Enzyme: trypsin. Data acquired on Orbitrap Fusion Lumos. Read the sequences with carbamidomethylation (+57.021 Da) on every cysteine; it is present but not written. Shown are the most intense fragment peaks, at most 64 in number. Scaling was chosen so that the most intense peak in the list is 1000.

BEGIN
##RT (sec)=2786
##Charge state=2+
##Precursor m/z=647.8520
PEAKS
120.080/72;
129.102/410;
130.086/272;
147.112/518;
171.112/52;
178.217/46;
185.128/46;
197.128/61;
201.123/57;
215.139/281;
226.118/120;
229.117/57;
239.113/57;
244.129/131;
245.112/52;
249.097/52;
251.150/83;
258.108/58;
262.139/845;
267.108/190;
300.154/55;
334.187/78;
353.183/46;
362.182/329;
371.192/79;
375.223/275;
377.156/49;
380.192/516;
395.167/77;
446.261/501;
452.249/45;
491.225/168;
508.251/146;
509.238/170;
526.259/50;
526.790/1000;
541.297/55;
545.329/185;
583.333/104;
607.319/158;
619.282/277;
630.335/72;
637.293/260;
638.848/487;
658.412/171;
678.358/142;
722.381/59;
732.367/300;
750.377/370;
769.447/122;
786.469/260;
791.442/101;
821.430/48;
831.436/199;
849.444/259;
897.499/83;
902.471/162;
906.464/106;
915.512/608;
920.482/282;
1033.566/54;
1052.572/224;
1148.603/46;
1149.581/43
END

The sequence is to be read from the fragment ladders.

The neutral mass of the precursor (m/z 647.8520, 2+) is 1293.689 Da.

The y series is read from the C-terminus and starts from water plus a proton (19.018):
y1 147.112: +128.094 = K
y2 262.139: +115.027 = D
y3 375.223: +113.084 = L/I
y4 446.261: +71.038 = A
y5 545.329: +99.068 = V
y6 658.412: +113.083 = L/I
y7 786.469: +128.057 = Q
y8 915.512: +129.043 = E
y9 1052.572: +137.060 = H
Remainder from the last y ion to MH+: 242.12 = perhaps E + L/I, or K + N (order unknown)

b fragments, read from the N-terminus, starting with one proton (1.007):
b? 380.192: +379.185 = residues not identified by this step
b? 509.238: +129.046 = E
b? 637.293: +128.055 = Q
b? 750.377: +113.084 = L/I
b? 849.444: +99.067 = V
b? 920.482: +71.038 = A
b? 1033.566: +113.084 = L/I
b? 1148.603: +115.037 = D
Last b ion to whole peptide (MH+, less water): 128.08 = K

What the steps support is <gap 242.12>HEQLVALDK; they leave the rest open. Each L may be isoleucine.

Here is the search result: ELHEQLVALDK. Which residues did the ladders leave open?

Gap 242.12 -> EL (242.127)
The peptide's calculated mass is 1293.693 Da.

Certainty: 99%
Ion assignments: 129.10 [y1-18] | 130.09 [y1-17] | 147.11 [y1] | 171.11 [int VA] | 185.13 [int AL] | 201.12 [int LD-28] | 215.14 [a2] | 229.12 [int LD] | 239.11 [int HE-28] | 244.13 [y2-18] | 245.11 [y2-17] | 249.10 [int HE-18] | 251.15 [int LH] | 258.11 [int EQ] | 262.14 [y2] | 267.11 [int HE] | 300.15 [int ALD] | 353.18 [int EQL-18] | 362.18 [b3-18] | 371.19 [int EQL] | 375.22 [y3] | 377.16 [int HEQ-18] | 380.19 [b3] | 395.17 [int HEQ] | 446.26 [y4] | 491.23 [b4-18] | 508.25 [int LHEQ] | 509.24 [b4] | 526.79 [y9^2] | 545.33 [y5] | 583.33 [y10^2] | 619.28 [b5-18] | 637.29 [b5] | 638.85 [p-18^2] | 658.41 [y6] | 722.38 [a6] | 732.37 [b6-18] | 750.38 [b6] | 769.45 [y7-17] | 786.47 [y7] | 831.44 [b7-18] | 849.44 [b7] | 897.50 [y8-18] | 902.47 [b8-18] | 915.51 [y8] | 920.48 [b8] | 1033.57 [b9] | 1052.57 [y9] | 1148.60 [b10]